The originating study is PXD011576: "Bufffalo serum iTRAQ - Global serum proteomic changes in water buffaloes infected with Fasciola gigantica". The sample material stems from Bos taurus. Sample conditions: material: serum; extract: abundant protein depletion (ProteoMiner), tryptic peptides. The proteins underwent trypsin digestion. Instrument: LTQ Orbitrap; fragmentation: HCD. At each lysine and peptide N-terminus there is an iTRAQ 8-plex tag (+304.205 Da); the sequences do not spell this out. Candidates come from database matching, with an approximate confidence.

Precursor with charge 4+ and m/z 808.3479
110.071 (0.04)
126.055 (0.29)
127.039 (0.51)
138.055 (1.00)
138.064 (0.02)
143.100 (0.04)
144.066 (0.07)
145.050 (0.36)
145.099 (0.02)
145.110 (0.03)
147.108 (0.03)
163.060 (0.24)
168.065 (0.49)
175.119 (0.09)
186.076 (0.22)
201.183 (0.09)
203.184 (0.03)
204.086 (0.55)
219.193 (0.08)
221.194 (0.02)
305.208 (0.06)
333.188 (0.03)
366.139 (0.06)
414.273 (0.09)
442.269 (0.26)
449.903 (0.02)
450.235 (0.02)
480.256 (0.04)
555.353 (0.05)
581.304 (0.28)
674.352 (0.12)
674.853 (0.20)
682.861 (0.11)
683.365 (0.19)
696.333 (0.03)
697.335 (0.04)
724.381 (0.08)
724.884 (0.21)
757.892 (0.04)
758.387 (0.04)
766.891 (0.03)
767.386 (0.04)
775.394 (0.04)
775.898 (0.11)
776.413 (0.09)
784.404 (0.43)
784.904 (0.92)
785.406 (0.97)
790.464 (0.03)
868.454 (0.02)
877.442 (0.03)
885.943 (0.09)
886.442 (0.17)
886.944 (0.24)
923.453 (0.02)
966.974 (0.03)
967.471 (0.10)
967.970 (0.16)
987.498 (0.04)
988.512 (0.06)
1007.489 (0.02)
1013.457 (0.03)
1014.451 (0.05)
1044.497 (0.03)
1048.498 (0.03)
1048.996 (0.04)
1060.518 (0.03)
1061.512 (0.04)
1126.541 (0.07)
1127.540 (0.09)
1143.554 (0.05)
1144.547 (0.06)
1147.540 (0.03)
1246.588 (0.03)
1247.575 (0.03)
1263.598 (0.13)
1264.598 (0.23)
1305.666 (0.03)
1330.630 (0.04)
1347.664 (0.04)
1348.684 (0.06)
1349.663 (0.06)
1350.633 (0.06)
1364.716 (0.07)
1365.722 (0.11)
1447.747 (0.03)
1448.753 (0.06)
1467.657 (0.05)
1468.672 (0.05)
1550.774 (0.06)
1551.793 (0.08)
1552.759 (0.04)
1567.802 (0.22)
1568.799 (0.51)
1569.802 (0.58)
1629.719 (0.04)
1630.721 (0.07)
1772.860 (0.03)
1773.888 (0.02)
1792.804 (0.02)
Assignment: HLN(HexNAc2Hex9)DTFSAR picked at isotope +1
Probability correct: 0.90
Modifications: an N-glycan of composition HexNAc2Hex9 on N3; Calculated mass: 3228.3493 Da; Share of listed intensity explained: 63%; Backbone bonds with an ion: 7 of 8; Neutral mass: 3229.362 Da (M+1 peak); Order not fixed by the main ion series: S7-A8
Ion assignments: 138.055 [oxonium HexNAc fragment], 785.406 [Y1++ 2nd isotope], 784.904 [Y1++ isotope], 1569.802 [Y1+ 2nd isotope], 204.086 [oxonium HexNAc], 1568.799 [Y1+ isotope], 168.065 [oxonium HexNAc-2H2O], 784.404 [Y1++], 581.304 [y5+], 442.269 [b1+], 886.944 [Y2++ 2nd isotope], 1567.802 [Y1+], 186.076 [oxonium HexNAc-H2O], 683.365 [Y0++ isotope], 886.442 [Y2++ isotope], 967.970 [Y3++ 2nd isotope], 682.861 [Y0++], 1365.722 [Y0+ isotope], 967.471 [Y3++ isotope], 175.119 [y1+], 885.943 [Y2++], 414.273 [a1+], 144.066 [oxonium HexNAc fragment], 1364.716 [Y0+], 366.139 [oxonium HexHexNAc], 555.353 [b2+], 767.386 [b4-NH3+], 697.335 [y6+ isotope], 110.071 [imm H], 480.256 [y4+], 333.188 [y3+], 696.333 [y6+], 966.974 [Y3++], 868.454 [b5-NH3+], 923.453 [y8+]